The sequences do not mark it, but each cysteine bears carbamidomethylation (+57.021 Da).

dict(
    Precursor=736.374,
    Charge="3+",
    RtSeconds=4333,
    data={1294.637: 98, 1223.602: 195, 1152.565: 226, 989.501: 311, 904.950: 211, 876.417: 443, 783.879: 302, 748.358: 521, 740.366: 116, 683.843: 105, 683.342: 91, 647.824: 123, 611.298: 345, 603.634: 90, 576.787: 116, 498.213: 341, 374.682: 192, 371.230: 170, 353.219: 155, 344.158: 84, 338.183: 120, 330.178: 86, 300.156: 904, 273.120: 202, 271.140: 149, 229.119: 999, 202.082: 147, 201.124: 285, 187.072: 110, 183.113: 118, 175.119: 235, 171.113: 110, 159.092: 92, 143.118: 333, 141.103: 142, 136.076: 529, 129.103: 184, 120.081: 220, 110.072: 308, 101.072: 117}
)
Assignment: LDAVK[+114.0429]SNAAAYLQHLCYR
ID confidence: very strong
Other candidates: none found
Molecular formula: C96H151N29O29S
Share of listed intensity explained: 86%
Backbone bonds with an ion: 16 of 17
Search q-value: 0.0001
Observed mass: 2206.100 Da
Order not shown by the fragments: L1-D2
Peaks accounted for:
  175.119 y1
  338.183 y2
  498.213 y3
  611.298 y4
  748.358 y5
  374.682 y5++
  876.417 y6
  989.501 y7
  1152.565 y8
  576.787 y8++
  1223.602 y9
  1294.637 y10
  647.824 y10++
  683.342 y11++
  740.366 y12++
  783.879 y13++
  904.950 y14++
  229.119 b2
  300.156 b3
  201.124 a2
  143.118 AV-CO internal
  171.113 AV internal
  187.072 DA internal
  202.082 SN internal
  273.120 SNA internal
  330.178 K[+114.0429]S internal
  344.158 SNAA internal
  101.072 immonium Q
  110.072 immonium H
  136.076 immonium Y
  683.843 y11++ isotope

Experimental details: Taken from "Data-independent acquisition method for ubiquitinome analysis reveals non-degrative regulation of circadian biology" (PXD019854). Species sampled: Homo sapiens. Experimental condition: strain: U2OS; material: cells; treatment: MG132 (proteasome inhibitor); dose: 10 µM; time: 4 h; medium: DMEM with 10% fetal bovine serum; extract: diGly (K-ε-GG) antibody enrichment; fraction: pool P1. Peptides were produced with trypsin as the protease. The spectra come from Q Exactive, and fragmentation was by HCD.